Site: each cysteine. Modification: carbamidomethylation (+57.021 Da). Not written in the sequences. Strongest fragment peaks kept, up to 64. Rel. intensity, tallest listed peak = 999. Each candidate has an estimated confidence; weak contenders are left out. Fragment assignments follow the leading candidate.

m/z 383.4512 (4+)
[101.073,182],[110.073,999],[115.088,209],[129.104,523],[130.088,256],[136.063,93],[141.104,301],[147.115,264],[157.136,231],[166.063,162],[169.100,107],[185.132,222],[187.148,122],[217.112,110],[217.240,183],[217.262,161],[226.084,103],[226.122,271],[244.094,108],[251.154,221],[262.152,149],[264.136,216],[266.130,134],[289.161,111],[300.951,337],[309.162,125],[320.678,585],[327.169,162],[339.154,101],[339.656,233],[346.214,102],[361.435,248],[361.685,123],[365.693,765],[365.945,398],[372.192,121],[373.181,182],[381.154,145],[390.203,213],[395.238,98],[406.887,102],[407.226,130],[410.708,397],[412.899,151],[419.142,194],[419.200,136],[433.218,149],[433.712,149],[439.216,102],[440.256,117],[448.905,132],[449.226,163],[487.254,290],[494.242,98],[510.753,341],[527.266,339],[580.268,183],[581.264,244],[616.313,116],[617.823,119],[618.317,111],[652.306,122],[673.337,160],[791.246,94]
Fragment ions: 101.073 imm. Q | 110.073 imm. H | 129.104 y(1)-H2O | 130.088 y(1)-NH3 | 141.104 a(2) | 147.115 y(1) | 169.100 b(2) | 264.136 y(4)²⁺ | 309.162 internal PQT-H2O | 320.678 y(5)²⁺ | 327.169 internal PQT | 365.693 y(12)⁴⁺ | 365.945 y(12)⁴⁺+i | 372.192 y(3)-H2O | 373.181 y(3)-NH3 | 381.154 internal HQD | 390.203 y(3) | 433.218 y(7)-H2O²⁺ | 433.712 y(7)-NH3²⁺ | 440.256 internal PQTI | 487.254 y(12)³⁺ | 494.242 internal IHQD | 510.753 y(8)²⁺ | 527.266 y(4) | 617.823 y(10)²⁺ | 673.337 y(11)-NH3²⁺
Peptide call: APQTIHQDIHQDK
Estimated probability: 0.99
Mods: none | Cleavages seen: 8 of 12 | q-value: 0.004 | Precursor neutral mass: 1529.776 Da | Stretches of unproven order: T4-I5, H6-D8, Q11-D12

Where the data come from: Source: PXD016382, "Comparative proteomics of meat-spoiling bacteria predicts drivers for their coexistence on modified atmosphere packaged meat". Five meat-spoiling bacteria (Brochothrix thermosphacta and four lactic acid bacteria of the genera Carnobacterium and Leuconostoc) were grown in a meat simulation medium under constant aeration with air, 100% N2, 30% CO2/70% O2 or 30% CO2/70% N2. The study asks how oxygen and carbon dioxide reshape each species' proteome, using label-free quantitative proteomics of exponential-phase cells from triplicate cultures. Experimental condition: material: bacterial cells; medium: meat simulation medium; time: exponential growth phase. The protease here was trypsin. For these measurements the instrument was Q Exactive HF-X and fragmentation was done by HCD.